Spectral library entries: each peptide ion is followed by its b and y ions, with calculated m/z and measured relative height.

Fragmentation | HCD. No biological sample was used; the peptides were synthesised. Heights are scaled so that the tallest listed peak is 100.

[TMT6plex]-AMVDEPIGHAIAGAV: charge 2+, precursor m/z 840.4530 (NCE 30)
MZ 301.2073 INT 3 = b(1), MZ 432.2478 INT 2 = b(2), MZ 531.3162 INT 2 = b(3), MZ 590.3051 INT 68 = b(9)++, MZ 625.8237 INT 100 = b(10)++
MZ 638.3621 INT 2 = y(7), MZ 646.3431 INT 14 = b(4), MZ 682.3657 INT 43 = b(11)++, MZ 695.3835 INT 3 = y(8), MZ 717.8843 INT 30 = b(12)++
MZ 746.3950 INT 21 = b(13)++, MZ 775.3857 INT 13 = b(5), MZ 781.9136 INT 20 = b(14)++, MZ 808.4676 INT 53 = y(9), MZ 872.4385 INT 3 = b(6)
MZ 905.5203 INT 2 = y(10), MZ 985.5226 INT 9 = b(7), MZ 1042.5441 INT 17 = b(8), MZ 1179.6029 INT 3 = b(9), MZ 1250.6400 INT 1 = b(10)

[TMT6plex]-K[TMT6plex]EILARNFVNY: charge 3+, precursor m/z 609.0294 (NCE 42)
MZ 182.0812 INT 28 = y(1), MZ 294.2177 INT 20 = b(1)++, MZ 296.1241 INT 14 = y(2), MZ 358.7390 INT 100 = b(2)++, MZ 415.2810 INT 57 = b(3)++
MZ 471.8231 INT 67 = b(4)++, MZ 507.3416 INT 50 = b(5)++, MZ 585.3922 INT 10 = b(6)++, MZ 587.4281 INT 7 = b(1), MZ 642.4136 INT 13 = b(7)++
MZ 715.9478 INT 10 = b(8)++, MZ 716.4707 INT 14 = b(2), MZ 765.4821 INT 2 = b(9)++, MZ 812.4050 INT 3 = y(6), MZ 822.5035 INT 4 = b(10)++
MZ 829.5547 INT 5 = b(3), MZ 883.4421 INT 6 = y(7), MZ 942.6389 INT 4 = b(4), MZ 996.5261 INT 8 = y(8), MZ 1013.6760 INT 3 = b(5)
MZ 1109.6102 INT 9 = y(9), MZ 1238.6528 INT 7 = y(10)

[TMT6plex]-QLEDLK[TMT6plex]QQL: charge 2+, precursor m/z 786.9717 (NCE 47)
MZ 132.1019 INT 2 = y(1), MZ 358.2288 INT 100 = b(1), MZ 471.3128 INT 23 = b(2), MZ 593.3658 INT 2 = b(6)++, MZ 600.3555 INT 18 = b(3)
MZ 715.3824 INT 70 = b(4), MZ 745.4769 INT 7 = y(4), MZ 828.4664 INT 11 = b(5), MZ 858.5610 INT 4 = y(5), MZ 973.5880 INT 2 = y(6)
MZ 1102.6306 INT 1 = y(7)

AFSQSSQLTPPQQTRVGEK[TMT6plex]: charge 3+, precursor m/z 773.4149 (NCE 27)
MZ 219.1128 INT 5 = b(2), MZ 306.1448 INT 2 = b(3), MZ 376.2757 INT 3 = y(1), MZ 409.2583 INT 1 = y(5)++, MZ 434.2034 INT 1 = b(4)
MZ 459.7821 INT 2 = y(6)++, MZ 521.2354 INT 3 = b(5), MZ 523.8114 INT 1 = y(7)++, MZ 636.3671 INT 6 = y(9)++, MZ 684.8935 INT 100 = y(10)++
MZ 735.4173 INT 41 = y(11)++, MZ 791.9594 INT 21 = y(12)++, MZ 849.4101 INT 2 = b(8), MZ 855.9886 INT 6 = y(13)++, MZ 899.5046 INT 11 = y(14)++
MZ 943.0207 INT 15 = y(15)++, MZ 950.4578 INT 4 = b(9), MZ 1007.0499 INT 2 = y(16)++, MZ 1050.5659 INT 2 = y(17)++

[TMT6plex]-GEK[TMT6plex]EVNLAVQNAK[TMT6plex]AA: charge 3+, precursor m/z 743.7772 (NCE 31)
MZ 416.2343 INT 7 = b(2), MZ 451.7710 INT 14 = b(4)++, MZ 501.3052 INT 21 = b(5)++, MZ 518.3500 INT 14 = y(3), MZ 558.3267 INT 36 = b(6)++
MZ 589.3871 INT 14 = y(4), MZ 614.8687 INT 43 = b(7)++, MZ 650.3873 INT 100 = b(8)++, MZ 699.9215 INT 93 = b(9)++, MZ 703.4300 INT 29 = y(5)
MZ 763.9507 INT 29 = b(10)++, MZ 820.9722 INT 14 = b(11)++, MZ 831.4886 INT 36 = y(6), MZ 856.4908 INT 14 = b(12)++, MZ 930.5570 INT 21 = y(7)
MZ 1001.5941 INT 14 = y(8)

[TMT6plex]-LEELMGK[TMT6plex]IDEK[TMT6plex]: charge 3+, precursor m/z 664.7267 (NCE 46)
MZ 343.2543 INT 52 = b(1), MZ 376.2757 INT 42 = y(1), MZ 472.2969 INT 60 = b(2), MZ 505.3183 INT 74 = y(2), MZ 545.8472 INT 2 = y(5)++
MZ 574.3580 INT 16 = y(6)++, MZ 601.3395 INT 100 = b(3), MZ 620.3453 INT 37 = y(3), MZ 630.3753 INT 7 = b(7)++, MZ 639.8782 INT 4 = y(7)++
MZ 686.9174 INT 2 = b(8)++, MZ 696.4203 INT 6 = y(8)++, MZ 714.4235 INT 55 = b(4), MZ 733.4293 INT 21 = y(4), MZ 744.4308 INT 9 = b(9)++
MZ 760.9415 INT 4 = y(9)++, MZ 825.4628 INT 4 = y(10)++, MZ 845.4640 INT 22 = b(5), MZ 902.4855 INT 13 = b(6), MZ 1147.7087 INT 5 = y(6)

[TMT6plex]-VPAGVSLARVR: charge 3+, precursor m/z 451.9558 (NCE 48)
MZ 175.1190 INT 34 = y(1), MZ 251.1664 INT 2 = y(4)++, MZ 274.1874 INT 9 = y(2), MZ 307.7085 INT 2 = y(5)++, MZ 329.2386 INT 100 = b(1)
MZ 351.2245 INT 3 = y(6)++, MZ 426.2914 INT 3 = b(2), MZ 429.2694 INT 3 = y(8)++, MZ 430.2885 INT 1 = y(3), MZ 464.7880 INT 4 = y(9)++
MZ 497.3285 INT 15 = b(3), MZ 501.3256 INT 3 = y(4), MZ 513.3143 INT 13 = y(10)++, MZ 554.3500 INT 31 = b(4), MZ 614.4097 INT 2 = y(5)
MZ 653.4184 INT 3 = b(5), MZ 701.4417 INT 9 = y(6), MZ 740.4504 INT 2 = b(6), MZ 857.5316 INT 2 = y(8), MZ 928.5687 INT 3 = y(9)